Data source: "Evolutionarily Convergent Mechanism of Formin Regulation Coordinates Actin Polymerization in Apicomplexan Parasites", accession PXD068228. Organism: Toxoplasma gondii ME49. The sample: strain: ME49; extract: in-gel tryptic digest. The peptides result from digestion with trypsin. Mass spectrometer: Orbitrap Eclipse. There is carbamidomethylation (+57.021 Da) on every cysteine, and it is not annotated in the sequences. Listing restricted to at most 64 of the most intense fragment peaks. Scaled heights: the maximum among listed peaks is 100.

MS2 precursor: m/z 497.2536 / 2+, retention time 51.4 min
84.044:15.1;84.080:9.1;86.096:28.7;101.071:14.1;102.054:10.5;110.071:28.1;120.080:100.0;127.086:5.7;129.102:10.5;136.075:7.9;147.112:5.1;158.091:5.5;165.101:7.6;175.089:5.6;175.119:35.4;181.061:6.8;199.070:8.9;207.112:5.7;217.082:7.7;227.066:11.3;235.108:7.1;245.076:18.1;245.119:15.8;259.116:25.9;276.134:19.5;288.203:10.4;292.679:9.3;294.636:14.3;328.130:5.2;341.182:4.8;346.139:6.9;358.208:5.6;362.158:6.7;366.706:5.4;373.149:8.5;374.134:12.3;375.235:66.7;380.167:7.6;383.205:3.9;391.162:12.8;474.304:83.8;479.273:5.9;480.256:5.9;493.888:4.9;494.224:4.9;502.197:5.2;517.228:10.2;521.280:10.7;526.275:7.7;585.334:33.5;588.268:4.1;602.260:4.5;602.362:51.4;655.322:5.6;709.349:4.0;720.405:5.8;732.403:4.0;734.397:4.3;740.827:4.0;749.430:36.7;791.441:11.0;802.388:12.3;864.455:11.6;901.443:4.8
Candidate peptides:
1. EDFQVSLR | 0.99
Chemical formula: C43H68N12O15 | Theoretical neutral mass: 992.4927 Da | Precursor error: -0.1 ppm | Bond coverage: 7 of 7 | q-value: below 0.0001 | Protein's organism: Toxoplasma gondii | Neutral mass: 992.493 Da | Residues whose order the peaks leave open: none
Fragment ions: {"175.119": "y(1)", "288.203": "y(2)", "375.235": "y(3)", "474.304": "y(4)", "602.362": "y(5)", "749.430": "y(6)", "864.455": "y(7)", "245.076": "b(2)", "158.091": "y(1)-17", "358.208": "y(3)-17", "585.334": "y(5)-17", "292.679": "y(5)-18^2", "732.403": "y(6)-17", "366.706": "y(6)-17^2", "227.066": "b(2)-18", "374.134": "b(3)-18", "502.197": "b(4)-18", "102.054": "a(1)", "217.082": "a(2)", "276.134": "int. FQ", "391.162": "int. DFQ", "84.044": "immonium E-18", "86.096": "immonium L/I", "101.071": "immonium Q", "120.080": "immonium F"}
Likely interfering peptide: HNQHAVFEGFFR, 3+, precursor 496.91. Ions: b(3) 380.167, b(4) 517.228, y(4) 526.275, y(5) 655.322, y(6) 802.388